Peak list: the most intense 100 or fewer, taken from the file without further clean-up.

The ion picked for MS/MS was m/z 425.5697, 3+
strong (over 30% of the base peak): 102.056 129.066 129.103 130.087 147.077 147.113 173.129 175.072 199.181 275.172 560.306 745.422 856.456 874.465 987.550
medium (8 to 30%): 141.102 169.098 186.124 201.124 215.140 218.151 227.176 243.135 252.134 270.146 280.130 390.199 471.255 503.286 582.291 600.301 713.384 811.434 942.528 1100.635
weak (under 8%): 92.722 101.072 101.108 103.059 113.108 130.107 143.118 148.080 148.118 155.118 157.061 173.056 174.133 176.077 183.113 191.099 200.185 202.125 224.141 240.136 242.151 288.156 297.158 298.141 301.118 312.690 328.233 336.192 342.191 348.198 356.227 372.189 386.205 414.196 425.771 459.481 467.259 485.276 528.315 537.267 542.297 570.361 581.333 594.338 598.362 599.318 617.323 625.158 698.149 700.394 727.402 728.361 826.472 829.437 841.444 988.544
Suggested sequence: SSLLEK[+57.0215]GLDGAK
Match confidence: 0.75
Identified fragments: 147.113 y1, 218.151 y2, 275.172 y3, 390.199 y4, 503.286 y5, 560.306 y6, 745.422 y7, 874.465 y8, 987.550 y9, 1100.635 y10, 594.338 y11²⁺, 175.072 b2, 288.156 b3, 129.103 y1-H2O, 130.087 y1-NH3, 201.124 y2-NH3, 372.189 y4-H2O, 485.276 y5-H2O, 542.297 y6-H2O, 856.456 y8-H2O, 157.061 b2-H2O, 270.146 b3-H2O, 147.077 a2, 101.072 int. GA-CO, 129.066 int. GA, 173.056 int. DG, 199.181 int. LL-CO, 215.140 int. LE-CO, 227.176 int. LL, 243.135 int. LE, 471.255 int. K[+57.0215]GLD, 101.108 immonium K, 102.056 immonium E, 103.059 immonium E iso1, 130.107 y1-H2O iso1, 148.080 a2 iso1, 148.118 y1 iso1, 176.077 b2 iso1, 200.185 int. LL-CO iso1, 202.125 y2-NH3 iso1

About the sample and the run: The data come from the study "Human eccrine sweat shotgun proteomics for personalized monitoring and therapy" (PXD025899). Species sampled: Homo sapiens. Sample details: material: eccrine sweat; clinical group: healthy. The proteins had been digested by trypsin. Mass spectrometer: Q Exactive Plus. Fragment m/z values are singly charged equivalents where a charge could be assigned, and as recorded otherwise.